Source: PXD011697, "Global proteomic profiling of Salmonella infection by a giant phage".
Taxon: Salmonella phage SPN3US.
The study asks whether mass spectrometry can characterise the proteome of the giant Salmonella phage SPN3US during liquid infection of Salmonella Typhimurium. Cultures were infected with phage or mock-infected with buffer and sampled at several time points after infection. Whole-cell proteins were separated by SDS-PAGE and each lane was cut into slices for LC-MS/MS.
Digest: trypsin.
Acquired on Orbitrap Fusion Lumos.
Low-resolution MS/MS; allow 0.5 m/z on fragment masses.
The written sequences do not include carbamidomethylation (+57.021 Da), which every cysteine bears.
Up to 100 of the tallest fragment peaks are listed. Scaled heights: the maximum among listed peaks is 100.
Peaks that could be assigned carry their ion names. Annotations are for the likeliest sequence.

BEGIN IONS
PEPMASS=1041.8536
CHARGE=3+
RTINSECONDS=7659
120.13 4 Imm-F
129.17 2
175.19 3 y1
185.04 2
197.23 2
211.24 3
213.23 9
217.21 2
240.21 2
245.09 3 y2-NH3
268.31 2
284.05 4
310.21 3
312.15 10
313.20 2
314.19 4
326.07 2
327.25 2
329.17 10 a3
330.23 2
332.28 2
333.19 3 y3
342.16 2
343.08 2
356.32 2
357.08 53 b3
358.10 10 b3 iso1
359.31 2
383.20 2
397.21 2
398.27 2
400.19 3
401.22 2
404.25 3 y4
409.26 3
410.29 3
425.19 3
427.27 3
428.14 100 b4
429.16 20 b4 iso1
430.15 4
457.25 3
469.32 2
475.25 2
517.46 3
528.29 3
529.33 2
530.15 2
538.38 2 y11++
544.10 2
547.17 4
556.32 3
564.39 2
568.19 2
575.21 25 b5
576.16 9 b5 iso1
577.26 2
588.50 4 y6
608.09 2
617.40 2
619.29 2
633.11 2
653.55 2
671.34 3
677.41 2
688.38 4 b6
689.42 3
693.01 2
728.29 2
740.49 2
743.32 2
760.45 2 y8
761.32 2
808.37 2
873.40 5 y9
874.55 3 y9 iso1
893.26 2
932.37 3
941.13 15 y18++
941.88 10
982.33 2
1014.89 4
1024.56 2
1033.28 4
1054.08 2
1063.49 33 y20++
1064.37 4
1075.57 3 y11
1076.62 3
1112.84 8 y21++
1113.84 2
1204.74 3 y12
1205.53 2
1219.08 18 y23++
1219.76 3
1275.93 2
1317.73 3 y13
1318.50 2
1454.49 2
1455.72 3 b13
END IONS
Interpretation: CN[Ammonia-loss]VAFLPDVPFPDTLHLESDLATALAASR (confidence 0.75)